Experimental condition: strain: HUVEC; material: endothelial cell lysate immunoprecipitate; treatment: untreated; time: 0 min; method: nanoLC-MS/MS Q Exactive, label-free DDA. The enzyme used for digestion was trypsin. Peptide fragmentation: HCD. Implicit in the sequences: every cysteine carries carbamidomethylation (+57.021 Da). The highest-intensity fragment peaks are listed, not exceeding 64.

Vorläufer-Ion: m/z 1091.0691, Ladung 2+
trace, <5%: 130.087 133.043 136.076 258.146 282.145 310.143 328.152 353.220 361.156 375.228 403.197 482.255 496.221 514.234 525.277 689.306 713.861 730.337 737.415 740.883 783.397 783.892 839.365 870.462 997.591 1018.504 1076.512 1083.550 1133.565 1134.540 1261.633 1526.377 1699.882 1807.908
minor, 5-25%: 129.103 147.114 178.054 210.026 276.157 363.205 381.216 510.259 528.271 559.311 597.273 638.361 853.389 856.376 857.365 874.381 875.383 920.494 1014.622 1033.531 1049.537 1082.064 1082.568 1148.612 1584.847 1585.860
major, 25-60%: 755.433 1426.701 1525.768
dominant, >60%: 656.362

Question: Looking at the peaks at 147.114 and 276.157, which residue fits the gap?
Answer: For a gap of 129.043, the match is glutamate (E), with residue mass 129.043.

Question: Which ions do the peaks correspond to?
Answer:
y1 +K 147.114
y2 +E 276.157
y3 +V 375.228
y5 +PS 559.311
y6 +P 656.362
y7 +V 755.433
y8 +D 870.462
y9 +Y 1033.531
y11 +EV 1261.633
y14 +PLL 1584.847
y15 +D 1699.882
b5 482.255
b6 +D 597.273
b9 +PLL 920.494
b10 +E 1049.537
b10++ 525.277
b11 +V 1148.612
b13 +YD 1426.701
b13++ 713.861
b14 +V 1525.768
y1-H2O 129.103
y1-NH3 130.087
y2-H2O 258.146
y6-H2O 638.361
y7-H2O 737.415
precursor-H2O++ 1082.064
precursor-NH3++ 1082.568
internal-PPS 282.145
internal-VPPS 381.216
internal-PPSVE 510.259
imm(Y) 136.076
y14 M+1 1585.860

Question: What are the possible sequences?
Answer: GPNGRDPLLEVYDVPPSVEK - 99%

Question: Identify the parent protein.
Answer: Breast cancer anti-estrogen resistance protein 1 (BCAR1, P56945), residues 276 to 295.

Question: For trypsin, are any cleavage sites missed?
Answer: Missed sites: 1, after R5.

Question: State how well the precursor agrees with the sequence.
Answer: Calculated m/z 1091.0630 implies an error of +5.6 ppm.